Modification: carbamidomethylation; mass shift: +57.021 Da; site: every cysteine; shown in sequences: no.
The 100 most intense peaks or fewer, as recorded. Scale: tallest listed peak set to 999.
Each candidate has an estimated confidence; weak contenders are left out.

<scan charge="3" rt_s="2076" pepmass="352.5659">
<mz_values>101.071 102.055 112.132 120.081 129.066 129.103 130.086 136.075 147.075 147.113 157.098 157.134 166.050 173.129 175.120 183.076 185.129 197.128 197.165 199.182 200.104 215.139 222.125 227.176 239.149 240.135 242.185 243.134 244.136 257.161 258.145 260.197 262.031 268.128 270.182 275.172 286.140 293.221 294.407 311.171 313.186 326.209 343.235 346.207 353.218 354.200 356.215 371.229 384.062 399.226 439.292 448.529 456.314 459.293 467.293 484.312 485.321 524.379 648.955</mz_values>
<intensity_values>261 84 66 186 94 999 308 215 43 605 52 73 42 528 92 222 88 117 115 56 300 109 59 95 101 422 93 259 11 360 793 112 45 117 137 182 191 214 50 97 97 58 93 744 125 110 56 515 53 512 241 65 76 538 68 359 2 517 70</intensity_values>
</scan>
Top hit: IKELLLAQK
Probability correct: 99%
Close rivals: n/a
Error: +0.8 ppm
Backbone bonds with an ion: 7 of 8
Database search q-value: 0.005
Protein match: Transport-associated protein (TPE_2365, S6A925)
Location: 198-206
Observed mass: 1054.676 Da
Ion assignments: 147.11 y(1); 275.17 y(2); 346.21 y(3); 459.29 y(4); 343.24 y(6)(2+); 242.19 b(2); 371.23 b(3); 484.31 b(4); 129.10 y(1)-H2O; 130.09 y(1)-NH3; 257.16 y(2)-H2O; 258.15 y(2)-NH3; 354.20 b(3)-NH3; 467.29 b(4)-NH3; 313.19 int LAQ; 356.22 int ELL; 101.07 Imm-Q; 102.06 Imm-E

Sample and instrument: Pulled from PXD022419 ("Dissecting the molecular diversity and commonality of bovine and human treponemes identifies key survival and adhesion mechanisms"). Experimental condition: organism: Treponema pedis; material: cell pellet. Enzyme: trypsin. Instrument used: Q Exactive.